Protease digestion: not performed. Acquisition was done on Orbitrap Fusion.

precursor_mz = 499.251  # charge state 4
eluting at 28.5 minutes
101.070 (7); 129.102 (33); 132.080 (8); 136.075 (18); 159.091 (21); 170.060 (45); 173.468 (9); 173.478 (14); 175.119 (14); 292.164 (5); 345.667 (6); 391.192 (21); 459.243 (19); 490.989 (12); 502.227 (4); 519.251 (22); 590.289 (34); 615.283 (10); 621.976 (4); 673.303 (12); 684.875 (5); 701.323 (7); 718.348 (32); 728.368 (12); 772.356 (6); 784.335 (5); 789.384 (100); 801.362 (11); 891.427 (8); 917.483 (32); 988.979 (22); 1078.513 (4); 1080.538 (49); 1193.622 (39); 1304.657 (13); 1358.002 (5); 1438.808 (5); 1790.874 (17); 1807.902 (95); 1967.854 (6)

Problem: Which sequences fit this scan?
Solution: WDRNTQIYKAQAQTDR (very high)

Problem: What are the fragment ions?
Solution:
y1 175.119
y3 391.192
y4 519.251
y5 590.289
y6 718.348
y7 789.384
y8 917.483
y8++ 459.243
y9 1080.538
y10 1193.622
y15 1807.902
b5 673.303
b6 801.362
y4-NH3 502.227
y6-NH3 701.323
y7-NH3 772.356
y11-NH3 1304.657
y15-NH3 1790.874
b6-NH3 784.335
internal YK 292.164
Q immonium 101.070
Y immonium 136.075
W immonium 159.091